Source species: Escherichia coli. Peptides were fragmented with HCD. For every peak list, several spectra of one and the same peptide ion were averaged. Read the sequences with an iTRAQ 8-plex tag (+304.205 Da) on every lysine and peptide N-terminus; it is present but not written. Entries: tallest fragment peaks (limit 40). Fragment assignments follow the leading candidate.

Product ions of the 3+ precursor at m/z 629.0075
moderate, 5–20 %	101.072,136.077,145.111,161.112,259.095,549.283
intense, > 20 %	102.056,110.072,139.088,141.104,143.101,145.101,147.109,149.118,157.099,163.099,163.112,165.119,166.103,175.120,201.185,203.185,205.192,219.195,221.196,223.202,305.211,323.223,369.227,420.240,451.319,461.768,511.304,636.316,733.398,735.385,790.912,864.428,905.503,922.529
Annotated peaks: y1 (175.120); y3 (369.227); y9 (922.529); y9²⁺ (461.768); y10²⁺ (511.304); y14²⁺ (733.398); b1 (420.240); b2 (549.283); b3 (636.316); b4 (735.385); b5 (864.428); y9-NH3 (905.503); immonium E (102.056); whole tag (305.211)
ID: DESVEVPSVGGRPPR
Reliability: 0.99
Other possibilities: n/a
PTMs: only the fixed ones
Chemical formula: C73[13C]7H133N24[15N]O27
Intensity explained: 35%
Organism: Escherichia coli
Order not fixed by the main ion series: P7-R12